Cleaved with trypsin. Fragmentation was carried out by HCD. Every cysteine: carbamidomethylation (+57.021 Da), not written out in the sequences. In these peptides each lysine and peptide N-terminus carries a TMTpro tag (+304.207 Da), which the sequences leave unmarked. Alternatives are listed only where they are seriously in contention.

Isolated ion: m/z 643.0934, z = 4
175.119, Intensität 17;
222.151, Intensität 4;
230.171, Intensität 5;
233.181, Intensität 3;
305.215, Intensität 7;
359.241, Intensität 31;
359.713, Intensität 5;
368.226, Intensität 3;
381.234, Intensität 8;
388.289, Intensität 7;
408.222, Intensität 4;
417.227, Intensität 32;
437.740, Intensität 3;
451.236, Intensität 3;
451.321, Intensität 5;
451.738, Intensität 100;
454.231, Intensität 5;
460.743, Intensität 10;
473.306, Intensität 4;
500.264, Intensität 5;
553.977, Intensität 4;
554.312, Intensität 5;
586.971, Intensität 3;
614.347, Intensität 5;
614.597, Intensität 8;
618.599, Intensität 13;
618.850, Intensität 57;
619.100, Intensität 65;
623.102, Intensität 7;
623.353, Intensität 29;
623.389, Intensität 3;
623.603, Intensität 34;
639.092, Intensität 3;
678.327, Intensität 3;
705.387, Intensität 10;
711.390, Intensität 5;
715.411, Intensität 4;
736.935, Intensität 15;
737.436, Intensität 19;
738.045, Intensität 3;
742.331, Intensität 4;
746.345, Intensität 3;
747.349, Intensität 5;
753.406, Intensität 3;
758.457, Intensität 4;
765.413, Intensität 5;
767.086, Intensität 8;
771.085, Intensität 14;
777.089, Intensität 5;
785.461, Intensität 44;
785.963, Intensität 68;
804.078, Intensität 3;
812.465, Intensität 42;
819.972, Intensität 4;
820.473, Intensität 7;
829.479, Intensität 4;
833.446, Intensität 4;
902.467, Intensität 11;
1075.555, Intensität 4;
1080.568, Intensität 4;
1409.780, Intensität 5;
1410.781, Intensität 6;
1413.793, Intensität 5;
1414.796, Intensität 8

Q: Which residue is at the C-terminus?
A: R = arginine.

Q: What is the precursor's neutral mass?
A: Neutral mass = 4 × (m/z − 1.00728) = 2568.344 Da.

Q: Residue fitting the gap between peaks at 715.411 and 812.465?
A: They sit 97.054 apart, and that matches proline (P) (residue mass 97.053).

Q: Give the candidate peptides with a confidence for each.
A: REQDS[+79.9663]PPMKPGALDAIR [0.99]

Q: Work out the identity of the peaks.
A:
- 175.119: y1
- 359.241: y3
- 715.411: y7
- 812.465: y8
- 736.935: y11^2
- 785.461: y12^2
- 359.713: b3^2
- 833.446: b4
- 417.227: b4^2
- 819.972: y13-98^2
- 408.222: b4-18^2
- 902.467: b5-98
- 451.738: b5-98^2
- 500.264: b6-98^2
- 618.599: precursor-98^4
- 454.231: internal PGALD
- 758.457: internal PPMK
- 305.215: intact tag
- 737.436: y11^2 M+1
- 785.963: y12^2 M+1
- 820.473: y13-98^2 M+1

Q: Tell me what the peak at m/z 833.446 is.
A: m/z 833.446 corresponds to b4, i.e. the first 4 residues (REQD), charge 1+.

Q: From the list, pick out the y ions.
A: y1, y3, y7, y8, y11 and y12.

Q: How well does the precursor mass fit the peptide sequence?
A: Expected m/z 643.0918; deviation +2.5 ppm.

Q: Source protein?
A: Reticulon-1 (Rtn1, Q8K0T0), residues 483 to 499.